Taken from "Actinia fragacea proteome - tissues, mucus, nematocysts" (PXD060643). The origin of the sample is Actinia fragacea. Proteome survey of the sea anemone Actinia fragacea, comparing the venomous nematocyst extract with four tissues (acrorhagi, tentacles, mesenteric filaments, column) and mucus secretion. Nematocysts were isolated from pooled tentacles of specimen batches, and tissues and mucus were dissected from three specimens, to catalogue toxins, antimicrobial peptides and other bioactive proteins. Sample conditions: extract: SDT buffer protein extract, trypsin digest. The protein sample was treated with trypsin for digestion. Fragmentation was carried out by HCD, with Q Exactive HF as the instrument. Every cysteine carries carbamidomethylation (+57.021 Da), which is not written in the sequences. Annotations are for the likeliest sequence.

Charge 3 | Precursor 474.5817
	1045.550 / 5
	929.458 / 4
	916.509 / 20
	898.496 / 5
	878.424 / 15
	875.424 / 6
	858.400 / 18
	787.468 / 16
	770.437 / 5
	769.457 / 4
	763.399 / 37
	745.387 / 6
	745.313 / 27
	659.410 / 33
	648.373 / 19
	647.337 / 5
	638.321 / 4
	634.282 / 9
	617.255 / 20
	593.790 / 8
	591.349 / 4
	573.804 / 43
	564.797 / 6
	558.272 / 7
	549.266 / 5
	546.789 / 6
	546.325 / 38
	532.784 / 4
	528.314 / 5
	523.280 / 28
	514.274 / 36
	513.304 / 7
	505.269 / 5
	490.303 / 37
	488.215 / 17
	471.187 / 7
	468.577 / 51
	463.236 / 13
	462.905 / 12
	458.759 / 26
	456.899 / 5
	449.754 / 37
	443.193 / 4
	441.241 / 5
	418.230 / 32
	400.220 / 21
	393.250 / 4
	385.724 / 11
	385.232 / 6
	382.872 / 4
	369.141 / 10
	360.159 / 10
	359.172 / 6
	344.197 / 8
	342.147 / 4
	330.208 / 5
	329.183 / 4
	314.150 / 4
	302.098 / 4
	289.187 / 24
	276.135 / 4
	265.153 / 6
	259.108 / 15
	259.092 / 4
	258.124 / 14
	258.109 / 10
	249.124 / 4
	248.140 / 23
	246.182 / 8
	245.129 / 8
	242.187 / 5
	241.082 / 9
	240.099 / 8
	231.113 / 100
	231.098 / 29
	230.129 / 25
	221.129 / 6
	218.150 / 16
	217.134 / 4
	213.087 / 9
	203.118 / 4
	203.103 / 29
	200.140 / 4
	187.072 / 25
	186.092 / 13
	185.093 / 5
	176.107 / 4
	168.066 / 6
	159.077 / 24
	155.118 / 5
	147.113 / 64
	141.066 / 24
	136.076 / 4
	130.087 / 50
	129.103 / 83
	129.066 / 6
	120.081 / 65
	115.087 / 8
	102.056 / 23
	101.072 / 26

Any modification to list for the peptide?
No, nothing to report.

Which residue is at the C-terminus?
Lysine, i.e. K.

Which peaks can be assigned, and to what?
147.113: y1, 218.150: y2, 289.187: y3, 418.230: y4, 546.325: y5, 659.410: y6, 330.208: y6²⁺, 787.468: y7, 916.509: y8, 458.759: y8²⁺, 1045.550: y9, 523.280: y9²⁺, 573.804: y10²⁺, 382.872: y10³⁺, 647.337: y11²⁺, 276.135: b2, 638.321: b11²⁺, 129.103: y1-H2O, 130.087: y1-NH3, 200.140: y2-H2O, 400.220: y4-H2O, 528.314: y5-H2O, 265.153: y5-NH3²⁺, 769.457: y7-H2O, 770.437: y7-NH3, 385.232: y7-H2O²⁺, 385.724: y7-NH3²⁺, 898.496: y8-H2O, 449.754: y8-H2O²⁺, 514.274: y9-H2O²⁺, 564.797: y10-H2O²⁺, 258.124: b2-H2O, 259.108: b2-NH3, 359.172: b3-H2O, 360.159: b3-NH3, 488.215: b4-H2O, 617.255: b5-H2O, 745.313: b6-H2O, 858.400: b7-H2O, 558.272: b9-H2O²⁺, 593.790: b10-H2O²⁺, 101.072: a1, 248.140: a2, 468.577: prec-H2O³⁺, 203.103: internal TE-CO, 213.087: internal TE-H2O, 221.129: internal FT-CO, 231.098: internal TE, 231.113: internal FT-H2O, 240.099: internal EQ-H2O, 241.082: internal EE-H2O, 242.187: internal LK, 249.124: internal FT, 258.109: internal EQ, 259.092: internal EE, 329.183: internal KEA, 102.056: immonium E, 120.081: immonium F

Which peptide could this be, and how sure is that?
QFTEEQLKEAAK
Assignment confidence: firm
Runners-up: nothing close
Further peaks fit a co-eluting peptide: ADDGTPFVK, 2+, precursor 475.24. Ions: 187.072: b2, 246.182: y2, 302.098: b3, 393.250: y3, 490.303: y4, 591.349: y5, 648.373: y6, 763.399: y7, 878.424: y8